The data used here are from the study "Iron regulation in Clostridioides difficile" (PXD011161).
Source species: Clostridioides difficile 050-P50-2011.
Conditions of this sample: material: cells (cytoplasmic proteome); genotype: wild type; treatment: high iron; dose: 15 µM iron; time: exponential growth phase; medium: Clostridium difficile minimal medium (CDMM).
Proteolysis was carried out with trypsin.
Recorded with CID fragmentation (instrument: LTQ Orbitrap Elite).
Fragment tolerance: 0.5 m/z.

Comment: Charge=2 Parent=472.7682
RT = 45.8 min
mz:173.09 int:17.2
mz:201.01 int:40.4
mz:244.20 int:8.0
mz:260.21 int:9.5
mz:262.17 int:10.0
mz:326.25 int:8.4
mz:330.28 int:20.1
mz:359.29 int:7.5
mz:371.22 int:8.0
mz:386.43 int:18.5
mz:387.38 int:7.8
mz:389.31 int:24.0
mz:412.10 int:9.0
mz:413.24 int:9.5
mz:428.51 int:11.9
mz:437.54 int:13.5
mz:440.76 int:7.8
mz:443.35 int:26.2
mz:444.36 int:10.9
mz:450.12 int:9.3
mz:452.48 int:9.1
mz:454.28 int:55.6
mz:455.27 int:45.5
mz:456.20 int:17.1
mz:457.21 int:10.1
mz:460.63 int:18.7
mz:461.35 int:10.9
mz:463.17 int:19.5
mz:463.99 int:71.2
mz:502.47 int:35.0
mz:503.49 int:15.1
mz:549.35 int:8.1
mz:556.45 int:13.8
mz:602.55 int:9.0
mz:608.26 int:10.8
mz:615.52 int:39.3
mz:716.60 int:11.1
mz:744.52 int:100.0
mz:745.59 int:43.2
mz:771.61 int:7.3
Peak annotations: 260.21 -> y2+; 389.31 -> y3+; 502.47 -> y4+; 615.52 -> y5+; 744.52 -> y6+; 437.54 -> y7++; 201.01 -> b2+; 330.28 -> b3+; 443.35 -> b4+; 556.45 -> b5+; 463.99 -> precursor-H2O++; 444.36 -> b4+ 13C; 503.49 -> y4+ 13C; 745.59 -> y6+ 13C
Hits:
* AEEIIELK	99%
Molecular formula: C42H73N9O15; Error: -0.8 ppm; Intensity explained: 56%; Bond coverage: 6 of 7; Protein match: Quinolinate synthase (nadA, Q185P4); Location: 179-186; Organism: Clostridioides difficile; Observed mass: 943.522 Da